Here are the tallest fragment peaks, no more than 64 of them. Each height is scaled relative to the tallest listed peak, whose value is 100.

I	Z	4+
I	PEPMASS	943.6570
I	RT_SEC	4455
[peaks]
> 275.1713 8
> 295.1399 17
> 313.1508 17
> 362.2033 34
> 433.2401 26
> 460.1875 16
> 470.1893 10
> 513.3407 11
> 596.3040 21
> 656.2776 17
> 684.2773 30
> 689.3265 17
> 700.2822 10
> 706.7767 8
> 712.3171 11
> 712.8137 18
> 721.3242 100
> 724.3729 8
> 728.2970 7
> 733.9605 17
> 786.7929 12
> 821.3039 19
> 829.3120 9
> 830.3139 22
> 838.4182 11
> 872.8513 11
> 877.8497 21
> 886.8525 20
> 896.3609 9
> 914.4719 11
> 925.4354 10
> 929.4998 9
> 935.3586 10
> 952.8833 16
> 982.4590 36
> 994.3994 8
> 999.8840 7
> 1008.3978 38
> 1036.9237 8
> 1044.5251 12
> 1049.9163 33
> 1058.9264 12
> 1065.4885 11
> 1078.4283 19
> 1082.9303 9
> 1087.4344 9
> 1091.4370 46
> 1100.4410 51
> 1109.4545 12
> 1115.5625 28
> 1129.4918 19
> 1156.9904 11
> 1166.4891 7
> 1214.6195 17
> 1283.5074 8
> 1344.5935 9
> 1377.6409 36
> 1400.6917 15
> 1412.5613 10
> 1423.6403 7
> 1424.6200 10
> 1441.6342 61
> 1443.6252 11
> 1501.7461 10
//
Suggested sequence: MVDSNHPDYSHEC[+57.0215]SIDQTTIPSQM[+15.9949]GSNQYASQK, confident
PTMs: carbamidomethylation on C13 and oxidation on M24; Elemental formula: C154H235N45O60S3; Monoisotopic mass: 3770.5883 Da; Precursor error: +2.8 ppm; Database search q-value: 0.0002; Protein: Protein unc-87 (unc-87, P37806); Residues: 412-444; Organism: Caenorhabditis elegans; Neutral mass: 3770.599 Da; Residues whose order the peaks leave open: M1-H6, P7-D8, Y9-H11, D16-Q17, S22-Q23, Q32-K33
Peak labels:
- y2, 275.1713
- internal PSQ-H2O, 295.1399
- internal PSQ, 313.1508
- y3, 362.2033
- y4, 433.2401
- internal PSQM[+15.9949], 460.1875
- y5, 596.3040
- a6, 656.2776
- b6, 684.2773
- y13-CH4SO 2+, 689.3265
- b12 2+, 706.7767
- y13-H2O 2+, 712.3171
- y13-NH3 2+, 712.8137
- y13 2+, 721.3242
- y6, 724.3729
- b13 2+, 786.7929
- b14-H2O 2+, 821.3039
- b14 2+, 830.3139
- y7, 838.4182
- b15-H2O 2+, 877.8497
- b15 2+, 886.8525
- b8, 896.3609
- y8, 925.4354
- b16-H2O 2+, 935.3586
- y9, 982.4590
- b17-NH3 2+, 999.8840
- b17 2+, 1008.3978
- b18-H2O 2+, 1049.9163
- b18 2+, 1058.9264
- b19-H2O 2+, 1100.4410
- b19 2+, 1109.4545
- y10, 1129.4918
- b20-H2O 2+, 1156.9904
- b31 3+, 1166.4891
- b11, 1283.5074
- y12, 1344.5935
- y13-CH4SO, 1377.6409
- b12, 1412.5613
- y13-H2O, 1423.6403
- y13-NH3, 1424.6200
- y13, 1441.6342
Probably mixed in: EEGATGEVADTADEPVAVK/2 at m/z 944.45, with y5 513.3407, y9 929.4998, y10 1044.5251, y11 1115.5625, y12 1214.6195, y14 1400.6917, y15 1501.7461

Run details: Species in the dataset: Caenorhabditis elegans and Homo sapiens. The sample was digested using trypsin. Which instrument and fragmentation? Q Exactive HF and HCD.